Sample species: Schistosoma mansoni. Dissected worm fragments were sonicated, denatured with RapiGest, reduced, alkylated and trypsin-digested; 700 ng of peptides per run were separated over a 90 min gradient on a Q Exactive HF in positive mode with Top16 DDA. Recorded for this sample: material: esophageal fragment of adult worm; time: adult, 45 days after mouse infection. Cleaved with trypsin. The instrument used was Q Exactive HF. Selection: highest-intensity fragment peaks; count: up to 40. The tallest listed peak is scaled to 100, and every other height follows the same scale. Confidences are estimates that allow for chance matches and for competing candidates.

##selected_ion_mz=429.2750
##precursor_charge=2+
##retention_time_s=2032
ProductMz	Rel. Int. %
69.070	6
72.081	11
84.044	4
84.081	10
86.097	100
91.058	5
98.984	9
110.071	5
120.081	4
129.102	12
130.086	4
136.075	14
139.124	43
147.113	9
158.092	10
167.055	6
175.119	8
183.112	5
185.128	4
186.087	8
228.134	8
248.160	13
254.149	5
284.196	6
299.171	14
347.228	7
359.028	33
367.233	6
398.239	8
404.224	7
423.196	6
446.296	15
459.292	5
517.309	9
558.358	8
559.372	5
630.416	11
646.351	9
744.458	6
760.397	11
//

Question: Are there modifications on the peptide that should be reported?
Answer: No, none.

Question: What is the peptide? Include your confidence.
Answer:
- INAIVVTK | 0.99

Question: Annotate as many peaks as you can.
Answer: 147.113 is y_1 | 248.160 is y_2 | 347.228 is y_3 | 446.296 is y_4 | 630.416 is y_6 | 744.458 is y_7 | 228.134 is b_2 | 299.171 is b_3 | 129.102 is y_1-H2O | 130.086 is y_1-NH3 | 158.092 is NA-CO internal | 185.128 is AI internal | 186.087 is NA internal | 284.196 is AIV internal | 398.239 is NAIV internal | 72.081 is imm V | 84.081 is imm K-NH3 | 86.097 is imm L/I

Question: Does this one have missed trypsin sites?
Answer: Missed sites: 0.

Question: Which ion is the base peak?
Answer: The peak at m/z 86.097 belongs to imm L/I, i.e. the immonium ion of leucine or isoleucine.

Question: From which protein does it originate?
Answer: Malectin domain-containing protein (A0A5K4F9E9), residues 132 to 139.